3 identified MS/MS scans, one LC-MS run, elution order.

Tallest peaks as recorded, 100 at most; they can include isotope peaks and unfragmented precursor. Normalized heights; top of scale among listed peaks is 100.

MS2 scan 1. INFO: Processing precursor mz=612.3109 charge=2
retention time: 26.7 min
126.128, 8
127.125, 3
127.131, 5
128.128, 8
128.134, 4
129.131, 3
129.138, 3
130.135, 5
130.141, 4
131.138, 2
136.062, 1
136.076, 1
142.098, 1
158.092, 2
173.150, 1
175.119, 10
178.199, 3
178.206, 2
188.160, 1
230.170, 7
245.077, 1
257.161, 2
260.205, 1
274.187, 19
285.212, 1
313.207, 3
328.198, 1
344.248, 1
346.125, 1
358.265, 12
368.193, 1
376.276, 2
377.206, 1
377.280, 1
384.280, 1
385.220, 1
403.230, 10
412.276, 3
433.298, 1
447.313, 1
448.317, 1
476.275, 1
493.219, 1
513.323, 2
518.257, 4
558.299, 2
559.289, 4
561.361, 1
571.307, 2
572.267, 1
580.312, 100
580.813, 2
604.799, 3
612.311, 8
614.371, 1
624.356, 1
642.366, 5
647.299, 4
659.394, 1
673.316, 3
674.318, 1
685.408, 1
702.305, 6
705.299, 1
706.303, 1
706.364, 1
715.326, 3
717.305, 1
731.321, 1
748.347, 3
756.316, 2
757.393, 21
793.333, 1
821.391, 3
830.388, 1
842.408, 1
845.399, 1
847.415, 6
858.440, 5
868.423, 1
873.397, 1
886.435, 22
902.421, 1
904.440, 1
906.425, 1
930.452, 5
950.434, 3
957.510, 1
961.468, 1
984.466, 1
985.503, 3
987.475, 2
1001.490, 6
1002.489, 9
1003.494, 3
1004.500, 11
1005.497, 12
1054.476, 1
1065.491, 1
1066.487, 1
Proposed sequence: [+229.1629]-M[+15.9949]VTEDEVR
How sure: 99%
Close rivals: none in contention
Error: +0.5 ppm
Matched intensity: 69%
From protein: Large ribosomal subunit protein mL39 (Mrpl39, Q9JKF7)
Order not shown by the fragments: none
Fragment assignments: 175.119 [y1+], 274.187 [y2+], 403.230 [y3+], 518.257 [y4+], 647.299 [y5+], 748.347 [y6+], 847.415 [y7+], 377.206 [b1+], 476.275 [b2+], 706.364 [b4+], 821.391 [b5+], 950.434 [b6+], 158.092 [y1-NH3+], 257.161 [y2-NH3+], 385.220 [y3-H2O+], 731.321 [y6-NH3+], 830.388 [y7-NH3+], 412.276 [b2-CH4SO+], 513.323 [b3-CH4SO+], 642.366 [b4-CH4SO+], 757.393 [b5-CH4SO+], 886.435 [b6-CH4SO+], 985.503 [b7-CH4SO+], 580.312 [precursor-CH4SO++], 612.311 [precursor++], 346.125 [internal-TED], 230.170 [tag ion], 126.128 [reporter], 127.125 [reporter], 127.131 [reporter], 128.128 [reporter], 128.134 [reporter], 129.131 [reporter], 129.138 [reporter], 130.135 [reporter], 130.141 [reporter], 131.138 [reporter], 580.813 [precursor-CH4SO++ isotope]

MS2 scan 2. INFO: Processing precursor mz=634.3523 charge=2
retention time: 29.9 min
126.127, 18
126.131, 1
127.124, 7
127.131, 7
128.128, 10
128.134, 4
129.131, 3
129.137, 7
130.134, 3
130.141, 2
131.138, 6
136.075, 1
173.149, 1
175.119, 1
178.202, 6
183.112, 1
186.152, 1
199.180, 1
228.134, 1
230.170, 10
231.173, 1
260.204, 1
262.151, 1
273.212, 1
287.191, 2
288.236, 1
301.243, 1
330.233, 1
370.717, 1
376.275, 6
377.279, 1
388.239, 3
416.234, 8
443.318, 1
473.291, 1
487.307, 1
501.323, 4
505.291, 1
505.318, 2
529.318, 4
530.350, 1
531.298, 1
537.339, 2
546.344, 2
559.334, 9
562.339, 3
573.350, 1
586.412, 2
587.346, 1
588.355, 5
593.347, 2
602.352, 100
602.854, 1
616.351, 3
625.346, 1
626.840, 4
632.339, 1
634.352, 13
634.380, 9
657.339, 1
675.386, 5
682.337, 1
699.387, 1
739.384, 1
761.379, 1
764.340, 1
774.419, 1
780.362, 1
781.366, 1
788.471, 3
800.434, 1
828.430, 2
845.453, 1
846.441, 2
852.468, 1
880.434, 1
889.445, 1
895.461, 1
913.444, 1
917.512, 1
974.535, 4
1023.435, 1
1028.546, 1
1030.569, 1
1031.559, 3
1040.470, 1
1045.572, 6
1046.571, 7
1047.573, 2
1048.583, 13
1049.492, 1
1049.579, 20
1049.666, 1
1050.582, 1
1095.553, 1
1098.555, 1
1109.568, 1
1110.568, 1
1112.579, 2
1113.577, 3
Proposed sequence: [+229.1629]-GEISM[+15.9949]EK[+229.1629]
How sure: 90%
Close rivals: none in contention
Error: +0.4 ppm
Matched intensity: 65%
From protein: Microfibrillar-associated protein 1A (Mfap1a, C0HKD8)
Order not shown by the fragments: none
Fragment assignments: 376.275 [y1+], 505.318 [y2+], 739.384 [y4+], 852.468 [y5+], 287.191 [b1+], 416.234 [b2+], 529.318 [b3+], 616.351 [b4+], 487.307 [y2-H2O+], 675.386 [y4-CH4SO+], 788.471 [y5-CH4SO+], 917.512 [y6-CH4SO+], 699.387 [b5-CH4SO+], 828.430 [b6-CH4SO+], 388.239 [a2+], 501.323 [a3+], 588.355 [a4+], 602.352 [precursor-CH4SO++], 625.346 [precursor-H2O++], 634.352 [precursor++], 230.170 [tag ion], 126.127 [reporter], 126.131 [reporter], 127.124 [reporter], 127.131 [reporter], 128.128 [reporter], 128.134 [reporter], 129.131 [reporter], 129.137 [reporter], 130.134 [reporter], 130.141 [reporter], 131.138 [reporter], 231.173 [tag ion isotope], 377.279 [y1+ isotope], 602.854 [precursor-CH4SO++ isotope]

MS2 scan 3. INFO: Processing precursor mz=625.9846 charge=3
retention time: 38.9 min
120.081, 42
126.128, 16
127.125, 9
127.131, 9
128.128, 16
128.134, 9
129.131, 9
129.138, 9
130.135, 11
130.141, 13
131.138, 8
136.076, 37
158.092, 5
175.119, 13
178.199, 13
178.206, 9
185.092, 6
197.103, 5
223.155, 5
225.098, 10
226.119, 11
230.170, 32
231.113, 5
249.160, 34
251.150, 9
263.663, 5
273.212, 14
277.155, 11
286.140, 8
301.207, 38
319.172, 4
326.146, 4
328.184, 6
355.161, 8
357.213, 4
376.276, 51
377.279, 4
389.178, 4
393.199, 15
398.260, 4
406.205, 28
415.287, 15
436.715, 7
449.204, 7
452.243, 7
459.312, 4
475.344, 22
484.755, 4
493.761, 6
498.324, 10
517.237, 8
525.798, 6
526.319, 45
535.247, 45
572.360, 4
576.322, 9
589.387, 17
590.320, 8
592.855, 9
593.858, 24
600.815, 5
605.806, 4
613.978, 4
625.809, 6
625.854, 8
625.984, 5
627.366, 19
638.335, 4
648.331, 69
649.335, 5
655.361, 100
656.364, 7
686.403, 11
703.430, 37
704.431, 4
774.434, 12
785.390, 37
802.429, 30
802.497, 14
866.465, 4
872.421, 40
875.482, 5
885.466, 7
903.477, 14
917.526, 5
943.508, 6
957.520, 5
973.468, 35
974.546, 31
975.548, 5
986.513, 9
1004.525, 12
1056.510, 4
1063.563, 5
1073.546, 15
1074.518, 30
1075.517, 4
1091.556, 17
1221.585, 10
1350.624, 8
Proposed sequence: [+229.1629]-APQEFTTSHLESGSR
How sure: 99%
Close rivals: none in contention
Error: -0.3 ppm
Matched intensity: 67%
From protein: ADP-dependent glucokinase (Adpgk, Q8VDL4)
Order not shown by the fragments: G13-S14
Fragment assignments: 175.119 [y1+], 319.172 [y3+], 406.205 [y4+], 535.247 [y5+], 648.331 [y6+], 785.390 [y7+], 393.199 [y7++], 872.421 [y8+], 436.715 [y8++], 973.468 [y9+], 1074.518 [y10+], 1221.585 [y11+], 1350.624 [y12+], 301.207 [b1+], 398.260 [b2+], 526.319 [b3+], 655.361 [b4+], 802.429 [b5+], 903.477 [b6+], 1004.525 [b7+], 1091.556 [b8+], 158.092 [y1-NH3+], 389.178 [y4-NH3+], 517.237 [y5-H2O+], 1056.510 [y10-H2O+], 638.335 [b4-NH3+], 885.466 [b6-H2O+], 986.513 [b7-H2O+], 1073.546 [b8-H2O+], 605.806 [b9-H2O++], 273.212 [a1+], 498.324 [a3+], 627.366 [a4+], 774.434 [a5+], 875.482 [a6+], 1063.563 [a8+], 625.984 [precursor+++], 197.103 [internal-SH-CO], 223.155 [internal-HL-CO], 225.098 [internal-SH], 226.119 [internal-PQ], 251.150 [internal-HL], 326.146 [internal-TSH], 355.161 [internal-PQE], 120.081 [immonium F], 230.170 [tag ion], 126.128 [reporter], 127.125 [reporter], 127.131 [reporter], 128.128 [reporter], 128.134 [reporter], 129.131 [reporter], 129.138 [reporter], 130.135 [reporter], 130.141 [reporter], 131.138 [reporter], 649.335 [y6+ isotope], 656.364 [b4+ isotope], 1075.517 [y10+ isotope]

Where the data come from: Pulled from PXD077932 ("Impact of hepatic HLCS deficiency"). The sample originates from Mus musculus. Sample details: run type: fraction series; material: liver; genotype: Hlcs floxed; time: 24 h fasted; tmt mix: eGFP-injected control and iCre-injected Hlcs liver knockout; fraction: 17. Proteolysis was carried out with trypsin. Instrument and fragmentation method: Orbitrap Fusion Lumos, HCD.